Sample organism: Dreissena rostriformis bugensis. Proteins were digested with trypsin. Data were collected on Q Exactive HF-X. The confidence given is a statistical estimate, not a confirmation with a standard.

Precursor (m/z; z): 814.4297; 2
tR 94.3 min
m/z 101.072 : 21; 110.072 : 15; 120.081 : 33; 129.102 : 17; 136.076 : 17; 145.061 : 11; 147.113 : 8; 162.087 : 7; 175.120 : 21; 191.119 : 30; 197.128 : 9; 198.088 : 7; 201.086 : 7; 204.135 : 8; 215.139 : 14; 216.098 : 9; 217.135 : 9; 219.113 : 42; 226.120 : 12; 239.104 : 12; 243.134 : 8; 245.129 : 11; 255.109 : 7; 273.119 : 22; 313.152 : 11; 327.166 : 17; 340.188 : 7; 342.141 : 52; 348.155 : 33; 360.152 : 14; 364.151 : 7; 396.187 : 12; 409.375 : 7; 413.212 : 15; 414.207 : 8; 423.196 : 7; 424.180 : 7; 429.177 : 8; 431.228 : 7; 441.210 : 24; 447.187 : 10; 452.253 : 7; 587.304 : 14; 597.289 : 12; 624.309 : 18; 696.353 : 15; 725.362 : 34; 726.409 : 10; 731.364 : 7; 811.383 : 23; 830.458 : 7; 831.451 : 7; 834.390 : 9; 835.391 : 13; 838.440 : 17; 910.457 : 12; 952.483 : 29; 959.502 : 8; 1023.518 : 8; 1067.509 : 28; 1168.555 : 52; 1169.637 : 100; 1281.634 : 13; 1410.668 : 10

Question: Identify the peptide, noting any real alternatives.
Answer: SGQSVPLEEQVDVLK 0.99

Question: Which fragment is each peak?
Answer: Q immonium (101.07), y1-H2O (129.10), b2 (145.06), y1 (147.11), a3 (245.13), b3-H2O (255.11), b3 (273.12), internal PLE (340.19), b4-H2O (342.14), b4 (360.15), b5-H2O (441.21), internal PLEEQ (597.29), internal PLEEQV (696.35), y7 (830.46), y8 (959.50), y10 (1169.64)